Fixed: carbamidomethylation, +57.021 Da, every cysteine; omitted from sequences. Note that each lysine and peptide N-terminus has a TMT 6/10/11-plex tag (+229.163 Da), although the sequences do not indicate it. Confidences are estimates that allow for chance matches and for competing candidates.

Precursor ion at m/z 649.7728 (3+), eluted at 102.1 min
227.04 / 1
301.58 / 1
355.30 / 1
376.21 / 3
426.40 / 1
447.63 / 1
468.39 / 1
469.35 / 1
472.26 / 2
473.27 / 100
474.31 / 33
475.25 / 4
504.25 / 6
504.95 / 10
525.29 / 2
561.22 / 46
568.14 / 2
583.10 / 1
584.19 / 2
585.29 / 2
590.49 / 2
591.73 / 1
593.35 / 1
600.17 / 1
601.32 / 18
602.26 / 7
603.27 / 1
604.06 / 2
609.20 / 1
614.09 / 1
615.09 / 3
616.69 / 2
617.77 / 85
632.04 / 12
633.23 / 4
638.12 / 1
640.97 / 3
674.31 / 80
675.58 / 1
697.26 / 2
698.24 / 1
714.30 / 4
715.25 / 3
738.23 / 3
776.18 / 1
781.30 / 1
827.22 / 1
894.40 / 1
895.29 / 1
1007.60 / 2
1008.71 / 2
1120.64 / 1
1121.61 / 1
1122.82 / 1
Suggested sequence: ILEPVLLLLLQPK
Conf.: 99%
Chemical formula: C89[13C]8H169N17[15N]2O21
Theoretical neutral mass: 1946.2950 Da
Source protein: Protein DOP1B (DOP1B, Q9Y3R5)
Protein positions: 995-1007
Taxon: Homo sapiens
Observed mass: 1946.297 Da
Order not shown by the fragments: I1-L7
Fragment ions: 376.21 (y1) | 473.27 (y2) | 474.31 (y2 iso1) | 504.25 (b7(2+)) | 561.22 (b8(2+)) | 601.32 (y3) | 602.26 (y3 iso1) | 617.77 (b9(2+)) | 674.31 (b10(2+)) | 714.30 (y4) | 1007.60 (b7)

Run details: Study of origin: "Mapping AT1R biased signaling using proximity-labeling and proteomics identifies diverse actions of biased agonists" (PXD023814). Taxonomy: Homo sapiens. Experimental condition: material: cells (streptavidin-enriched proximity-labeled proteins); genotype: doxycycline-inducible AT1R-APEX overexpression; extract: biotin-streptavidin enrichment; method: TMT multiplexed labeling, Orbitrap. enzyme=trypsin. Peptide fragmentation: CID. Low-resolution MS/MS; allow 0.5 m/z on fragment masses.